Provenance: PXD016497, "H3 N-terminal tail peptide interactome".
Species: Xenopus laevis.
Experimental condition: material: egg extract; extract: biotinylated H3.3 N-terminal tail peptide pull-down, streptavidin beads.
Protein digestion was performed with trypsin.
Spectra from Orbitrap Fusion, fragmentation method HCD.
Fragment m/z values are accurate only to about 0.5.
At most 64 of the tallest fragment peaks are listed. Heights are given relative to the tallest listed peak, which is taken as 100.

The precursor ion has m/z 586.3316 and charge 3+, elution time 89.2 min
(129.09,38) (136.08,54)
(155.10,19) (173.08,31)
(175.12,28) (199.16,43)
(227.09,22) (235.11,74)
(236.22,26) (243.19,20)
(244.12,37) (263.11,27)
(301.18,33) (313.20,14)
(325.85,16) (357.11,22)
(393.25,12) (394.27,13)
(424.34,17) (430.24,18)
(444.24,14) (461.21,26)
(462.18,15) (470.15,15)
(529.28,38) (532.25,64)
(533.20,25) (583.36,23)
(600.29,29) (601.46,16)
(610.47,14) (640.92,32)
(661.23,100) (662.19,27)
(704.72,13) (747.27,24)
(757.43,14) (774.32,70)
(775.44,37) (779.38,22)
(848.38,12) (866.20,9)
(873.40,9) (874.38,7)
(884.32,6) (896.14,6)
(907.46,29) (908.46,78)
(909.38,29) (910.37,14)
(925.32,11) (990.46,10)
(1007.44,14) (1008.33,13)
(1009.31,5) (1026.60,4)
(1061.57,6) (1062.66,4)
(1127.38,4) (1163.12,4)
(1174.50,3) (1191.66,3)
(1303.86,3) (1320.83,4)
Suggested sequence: LIINELSTVIEANATR (confidence 99%)
PTMs: none
Formula: C76H133N21O26
Matched intensity: 34%
Backbone bonds with an ion: 9 of 15
Neutral mass: 1755.973 Da
Peak identities: {"y1+": 175.12, "a2+": 199.16, "b2+": 227.09, "y4-NH3+": 444.24, "y4+": 461.21, "y5+": 532.25, "y5+ isotope": 533.20, "b5+": 583.36, "y6+": 661.23, "y6+ isotope": 662.19, "y7+": 774.32, "y7+ isotope": 775.44, "y8+": 873.40, "y10+": 1061.57, "y10+ isotope": 1062.66, "y11+": 1174.50}